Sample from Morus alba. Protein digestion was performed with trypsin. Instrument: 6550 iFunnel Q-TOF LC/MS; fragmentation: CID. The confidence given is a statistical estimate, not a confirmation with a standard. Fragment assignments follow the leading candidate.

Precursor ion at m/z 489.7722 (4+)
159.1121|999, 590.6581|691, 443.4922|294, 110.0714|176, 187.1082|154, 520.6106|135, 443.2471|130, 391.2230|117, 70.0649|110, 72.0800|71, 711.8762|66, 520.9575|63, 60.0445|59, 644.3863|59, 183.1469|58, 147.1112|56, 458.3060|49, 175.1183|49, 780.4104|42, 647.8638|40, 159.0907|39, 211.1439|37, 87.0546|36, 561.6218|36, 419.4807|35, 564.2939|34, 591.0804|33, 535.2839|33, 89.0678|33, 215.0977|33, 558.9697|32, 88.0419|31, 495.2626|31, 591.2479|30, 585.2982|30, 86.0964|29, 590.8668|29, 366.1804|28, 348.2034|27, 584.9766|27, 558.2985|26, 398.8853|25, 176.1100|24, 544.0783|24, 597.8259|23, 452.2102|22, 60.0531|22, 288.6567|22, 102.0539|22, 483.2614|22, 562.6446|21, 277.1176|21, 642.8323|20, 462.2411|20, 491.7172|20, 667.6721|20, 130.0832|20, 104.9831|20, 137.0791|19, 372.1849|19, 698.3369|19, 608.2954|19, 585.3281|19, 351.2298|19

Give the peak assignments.
175.1183 y(1), 458.3060 y(4), 644.3863 y(5), 391.2230 y(6)(2+), 597.8259 y(9)(2+), 398.8853 y(9)(3+), 711.8762 y(11)(2+), 780.4104 y(12)(2+), 520.6106 y(12)(3+), 558.2985 y(13)(3+), 590.6581 y(14)(3+), 187.1082 b(2), 561.6218 b(14)(3+), 60.0445 a(1), 159.1121 a(2), 183.1469 internal PL-28, 211.1439 internal PL, 348.2034 internal PLH, 70.0649 imm P, 72.0800 imm V, 86.0964 imm L/I, 102.0539 imm E, 110.0714 imm H, 159.0907 imm W

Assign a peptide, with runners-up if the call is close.
  SVPLHEVYLHHWALVR - firm